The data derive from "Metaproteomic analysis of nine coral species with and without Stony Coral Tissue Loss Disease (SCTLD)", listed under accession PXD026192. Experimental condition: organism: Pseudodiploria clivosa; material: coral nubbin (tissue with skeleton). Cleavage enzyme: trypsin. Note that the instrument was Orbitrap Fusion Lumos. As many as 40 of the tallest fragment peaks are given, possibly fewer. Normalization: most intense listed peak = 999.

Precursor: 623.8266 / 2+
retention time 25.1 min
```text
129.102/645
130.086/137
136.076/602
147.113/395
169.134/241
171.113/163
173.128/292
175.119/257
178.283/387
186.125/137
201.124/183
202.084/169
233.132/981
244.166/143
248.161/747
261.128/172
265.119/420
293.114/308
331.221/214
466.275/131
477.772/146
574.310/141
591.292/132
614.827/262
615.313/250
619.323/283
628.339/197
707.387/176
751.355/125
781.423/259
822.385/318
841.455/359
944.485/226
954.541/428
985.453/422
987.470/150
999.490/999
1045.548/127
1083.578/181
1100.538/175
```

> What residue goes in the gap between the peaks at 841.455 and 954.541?
The step is 113.086; leucine or isoleucine (L/I) has residue mass 113.084 and matches it.

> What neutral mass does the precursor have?
1245.639 Da, obtained as 2 × (m/z − 1.00728).

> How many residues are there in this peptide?
The peptide has 11 residues.

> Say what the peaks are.
999.490 b9
248.161 y2
129.102 y1-H2O
136.076 Imm-Y
954.541 y9
265.119 a2
147.113 y1
841.455 y8
293.114 b2
619.323 b5
614.827 precursor-H2O++
615.313 precursor-NH3++
1083.578 y10
1100.538 b10
171.113 int. LG
477.772 y9++
130.086 y1-NH3

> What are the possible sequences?
* YELGRPPAN(+0.98)TK (confidence 98%)

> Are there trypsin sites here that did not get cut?
There are none.